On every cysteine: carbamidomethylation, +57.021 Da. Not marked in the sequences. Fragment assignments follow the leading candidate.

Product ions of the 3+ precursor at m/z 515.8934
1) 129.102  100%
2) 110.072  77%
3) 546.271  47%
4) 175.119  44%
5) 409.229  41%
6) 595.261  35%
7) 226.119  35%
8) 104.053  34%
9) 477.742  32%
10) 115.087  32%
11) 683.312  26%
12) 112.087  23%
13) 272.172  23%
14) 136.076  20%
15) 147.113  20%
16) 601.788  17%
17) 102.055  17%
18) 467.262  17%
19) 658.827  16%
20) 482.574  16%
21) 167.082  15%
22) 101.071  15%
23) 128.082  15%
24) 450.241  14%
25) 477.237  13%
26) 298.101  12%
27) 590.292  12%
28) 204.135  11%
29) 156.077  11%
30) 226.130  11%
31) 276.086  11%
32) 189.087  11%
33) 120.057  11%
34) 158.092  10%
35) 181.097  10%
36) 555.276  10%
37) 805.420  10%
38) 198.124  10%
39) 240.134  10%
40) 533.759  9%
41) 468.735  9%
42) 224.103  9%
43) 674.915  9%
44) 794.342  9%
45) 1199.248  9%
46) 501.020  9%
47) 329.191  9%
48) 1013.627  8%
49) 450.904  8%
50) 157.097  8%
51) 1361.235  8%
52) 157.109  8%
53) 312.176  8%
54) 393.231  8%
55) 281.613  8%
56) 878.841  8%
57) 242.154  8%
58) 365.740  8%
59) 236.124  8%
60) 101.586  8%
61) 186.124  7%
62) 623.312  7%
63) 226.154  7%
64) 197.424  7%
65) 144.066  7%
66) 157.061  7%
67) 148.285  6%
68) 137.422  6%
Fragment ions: no assignments
Call: no reliable match
Precursor neutral mass: 1544.658 Da

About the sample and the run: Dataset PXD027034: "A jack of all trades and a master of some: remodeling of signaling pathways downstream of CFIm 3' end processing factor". The sample was taken from Homo sapiens. Recorded for this sample: material: cultured cells (cell line). The data come from Q Exactive HF.